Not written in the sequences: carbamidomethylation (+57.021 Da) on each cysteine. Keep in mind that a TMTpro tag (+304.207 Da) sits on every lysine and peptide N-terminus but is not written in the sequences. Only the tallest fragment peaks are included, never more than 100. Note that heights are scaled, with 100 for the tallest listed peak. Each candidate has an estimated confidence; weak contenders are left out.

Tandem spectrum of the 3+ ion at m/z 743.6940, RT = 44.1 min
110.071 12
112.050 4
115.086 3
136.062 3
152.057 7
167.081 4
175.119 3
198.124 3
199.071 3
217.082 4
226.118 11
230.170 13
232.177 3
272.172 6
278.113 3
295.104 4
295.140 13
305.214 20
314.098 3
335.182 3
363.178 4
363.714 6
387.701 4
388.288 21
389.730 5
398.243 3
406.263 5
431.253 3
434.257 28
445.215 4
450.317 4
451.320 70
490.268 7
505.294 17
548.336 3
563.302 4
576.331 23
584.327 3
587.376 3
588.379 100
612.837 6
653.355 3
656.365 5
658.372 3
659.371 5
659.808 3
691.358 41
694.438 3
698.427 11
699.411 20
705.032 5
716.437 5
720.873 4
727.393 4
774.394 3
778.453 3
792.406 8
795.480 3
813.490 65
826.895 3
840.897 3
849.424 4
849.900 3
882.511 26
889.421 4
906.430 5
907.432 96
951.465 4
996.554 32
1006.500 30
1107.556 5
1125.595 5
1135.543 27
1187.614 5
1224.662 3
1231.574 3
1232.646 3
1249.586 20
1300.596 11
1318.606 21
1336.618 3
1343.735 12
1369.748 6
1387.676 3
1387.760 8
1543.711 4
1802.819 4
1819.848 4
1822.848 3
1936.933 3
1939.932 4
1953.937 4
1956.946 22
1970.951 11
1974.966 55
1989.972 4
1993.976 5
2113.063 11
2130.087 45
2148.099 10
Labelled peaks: 451.320 (y1), 588.379 (y2), 716.437 (y3), 813.490 (y4), 434.257 (b1), 505.294 (b2), 576.331 (b3), 691.358 (b4), 792.406 (b5), 907.432 (b6), 1006.500 (b7), 1135.543 (b8), 1249.586 (b9), 698.427 (y3-H2O), 699.411 (y3-NH3), 795.480 (y4-H2O), 882.511 (y5-H3PO4), 996.554 (y6-H3PO4), 1125.595 (y7-H3PO4), 563.302 (y7-H3PO4^2+), 1224.662 (y8-H3PO4), 612.837 (y8-H3PO4^2+), 720.873 (y10-H3PO4^2+), 849.424 (y13-H3PO4^2+), 774.394 (b5-H2O), 889.421 (b6-H2O), 1231.574 (b9-H2O), 1318.606 (b10-H3PO4), 1543.711 (b12-H3PO4), 840.897 (b13-H3PO4^2+), 406.263 (a1), 548.336 (a3), 198.124 (PQ-CO internal), 199.071 (DT-H2O internal), 217.082 (DT internal), 226.118 (PQ internal), 363.178 (PQH internal), 110.071 (Imm-H), 305.214 (tag ion)
First choice: EAADTDVENS(ph)PQHK - 0.99
Mass error: -0.3 ppm | Matched intensity: 64% | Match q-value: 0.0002 | Protein match: PIN2/TERF1-interacting telomerase inhibitor 1 (Pinx1, Q9CZX5) | Location: 224-237 | Species: Mus musculus | Residues the ladder does not order: none

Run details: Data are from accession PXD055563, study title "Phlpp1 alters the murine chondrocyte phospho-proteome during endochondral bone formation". In terms of species, the sample is from Mus musculus. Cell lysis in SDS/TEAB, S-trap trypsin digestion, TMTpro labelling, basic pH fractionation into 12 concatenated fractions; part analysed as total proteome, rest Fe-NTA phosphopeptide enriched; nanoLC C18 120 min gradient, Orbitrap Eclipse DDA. Sample details: material: chondrocytes; extract: phosphopeptide enriched (Fe-NTA); fraction: 06. Protease: trypsin.